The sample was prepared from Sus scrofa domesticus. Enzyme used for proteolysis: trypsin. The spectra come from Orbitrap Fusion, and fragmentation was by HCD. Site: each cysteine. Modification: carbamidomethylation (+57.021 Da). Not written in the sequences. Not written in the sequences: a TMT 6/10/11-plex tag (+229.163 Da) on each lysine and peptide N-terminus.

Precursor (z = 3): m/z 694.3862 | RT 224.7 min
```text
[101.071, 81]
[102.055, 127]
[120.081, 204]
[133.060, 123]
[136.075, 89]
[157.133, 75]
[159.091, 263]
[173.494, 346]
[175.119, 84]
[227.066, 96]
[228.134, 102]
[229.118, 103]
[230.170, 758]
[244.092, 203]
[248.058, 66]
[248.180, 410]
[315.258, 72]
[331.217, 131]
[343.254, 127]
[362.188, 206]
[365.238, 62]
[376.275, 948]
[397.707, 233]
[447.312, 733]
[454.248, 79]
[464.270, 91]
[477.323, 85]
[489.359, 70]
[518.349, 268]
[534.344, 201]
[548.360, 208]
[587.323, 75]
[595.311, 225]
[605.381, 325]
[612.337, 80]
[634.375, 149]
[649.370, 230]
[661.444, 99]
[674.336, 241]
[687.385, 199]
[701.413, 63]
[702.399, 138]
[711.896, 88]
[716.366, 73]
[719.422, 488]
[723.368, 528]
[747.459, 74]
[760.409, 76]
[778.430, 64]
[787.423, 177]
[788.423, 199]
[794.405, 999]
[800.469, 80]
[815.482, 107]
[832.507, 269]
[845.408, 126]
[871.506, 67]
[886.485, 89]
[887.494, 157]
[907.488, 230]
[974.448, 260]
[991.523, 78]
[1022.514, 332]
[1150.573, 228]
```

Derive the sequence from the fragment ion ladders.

The precursor has m/z 694.3862 and charge 3+, which gives a neutral mass of 2080.137 Da.

From the C-terminus, the y series, with water plus one proton (19.018) as its origin:
y1 376.275: +357.257 = K(+229.16)
y2 447.312: +71.037 = A
y3 518.349: +71.037 = A
y4 605.381: +87.032 = S
y5 719.422: +114.041 = N
y6 832.507: +113.085 = L/I
Subtract the last y ion from the whole peptide (MH+): 1248.64 = a gap, not read here

b series, read from the N-terminus, beginning at a proton (1.007):
b2 464.270: +463.263 = tentatively A + Y, or F + S, or H + P, after taking off the terminal +229.16, order unknown
b3 595.311: +131.041 = M
b4 723.368: +128.057 = Q
b5 794.405: +71.037 = A
b6 907.488: +113.083 = L/I
b7 1022.514: +115.026 = D
b8 1150.573: +128.059 = Q

Between the cleavages of b 1150.573 and y 832.507, by the precursor mass: 99.07 = V

From these steps alone: [463.263 Da]MQALDQVLNSAAK. Leu and Ile weigh the same, so both are written L.

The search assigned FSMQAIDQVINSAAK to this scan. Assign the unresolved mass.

(+229.16)-FS weighs 463.263, for the gap of 463.263.
Total: 2080.139 Da calculated, 2080.137 Da from the precursor.

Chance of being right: 0.99
Fragment ions: b(5) = 794.405, y(1) = 376.275, tag ion = 230.170, y(2) = 447.312, b(4) = 723.368, y(5) = 719.422, b(7) = 1022.514, y(4) = 605.381, y(6) = 832.507, y(3) = 518.349, b(6) = 907.488, b(8) = 1150.573, b(3) = 595.311, immonium F = 120.081, internal-DQ = 244.092, y(5)-NH3 = 702.399, y(6)-NH3 = 815.482, internal-ID = 229.118, internal-QV = 228.134, b(2) = 464.270, immonium Q = 101.071, y(5)-H2O = 701.413